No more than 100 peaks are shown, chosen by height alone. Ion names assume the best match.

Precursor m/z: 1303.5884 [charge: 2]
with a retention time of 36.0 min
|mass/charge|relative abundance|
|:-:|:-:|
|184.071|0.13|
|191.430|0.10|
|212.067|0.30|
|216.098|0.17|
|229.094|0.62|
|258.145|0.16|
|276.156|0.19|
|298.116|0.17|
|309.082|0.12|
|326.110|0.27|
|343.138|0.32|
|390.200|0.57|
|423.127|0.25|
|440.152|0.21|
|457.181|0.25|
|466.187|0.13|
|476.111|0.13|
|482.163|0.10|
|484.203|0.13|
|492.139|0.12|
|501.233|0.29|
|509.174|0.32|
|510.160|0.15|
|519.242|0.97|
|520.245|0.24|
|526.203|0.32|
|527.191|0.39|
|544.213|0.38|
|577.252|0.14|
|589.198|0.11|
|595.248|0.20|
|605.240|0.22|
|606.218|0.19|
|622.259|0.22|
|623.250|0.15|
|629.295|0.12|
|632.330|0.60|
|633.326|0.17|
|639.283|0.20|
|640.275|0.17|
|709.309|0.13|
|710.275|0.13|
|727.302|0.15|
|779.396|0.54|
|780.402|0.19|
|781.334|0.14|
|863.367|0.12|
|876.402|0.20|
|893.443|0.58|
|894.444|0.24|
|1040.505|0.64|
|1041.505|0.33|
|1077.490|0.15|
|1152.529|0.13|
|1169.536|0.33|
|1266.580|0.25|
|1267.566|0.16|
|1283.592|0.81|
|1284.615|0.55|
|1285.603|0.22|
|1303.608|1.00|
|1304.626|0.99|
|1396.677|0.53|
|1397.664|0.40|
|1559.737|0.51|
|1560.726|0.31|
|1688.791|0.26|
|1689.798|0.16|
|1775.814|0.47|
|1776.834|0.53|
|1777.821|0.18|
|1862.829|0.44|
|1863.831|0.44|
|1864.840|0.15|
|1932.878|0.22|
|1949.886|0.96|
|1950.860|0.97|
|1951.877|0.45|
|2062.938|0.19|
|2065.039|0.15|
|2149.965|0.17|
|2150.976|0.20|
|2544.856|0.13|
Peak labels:
276.156 → y2 +EK
390.200 → y3 +N
519.242 → y4 +E
632.330 → y5 +I
779.396 → y6 +F
893.443 → y7 +N
1040.505 → y8 +F
1169.536 → y9 +E
1283.592 → y10 +N
1396.677 → y11 +L
1559.737 → y12 +Y
1688.791 → y13 +E
1775.814 → y14 +S
1862.829 → y15 +S
1949.886 → y16 +S
2062.938 → y17 +I
229.094 → b2 +NN
343.138 → b3 +N
457.181 → b4 +N
544.213 → b5 +S
258.145 → y2-H2O
501.233 → y4-H2O
876.402 → y7-NH3
1152.529 → y9-NH3
1266.580 → y10-NH3
1932.878 → y16-NH3
212.067 → b2-NH3
326.110 → b3-NH3
440.152 → b4-NH3
526.203 → b5-H2O
527.191 → b5-NH3
639.283 → b6-H2O
640.275 → b6-NH3
727.302 → b7-NH3
520.245 → internal-EYLN
780.402 → y6 13C
894.444 → y7 13C
1041.505 → y8 13C
1689.798 → y13 13C
1863.831 → y15 13C
1864.840 → y15 13C2
Suggested sequence: NNNNSISSSEYLNEFNFIENEK, 99%
Theoretical neutral mass: 2605.1569 Da | Precursor error: +2.1 ppm | Cleavages seen: 19 of 21 | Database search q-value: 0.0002

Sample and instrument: Experimental condition: organism: Plasmodium falciparum; strain: NF54; extract: streptavidin pull-down of biotinylated proteins; method: nanoLC-MS/MS Orbitrap Exploris 480 DDA positive mode. Enzymatic digestion was performed using trypsin. Fragmentation was carried out by HCD.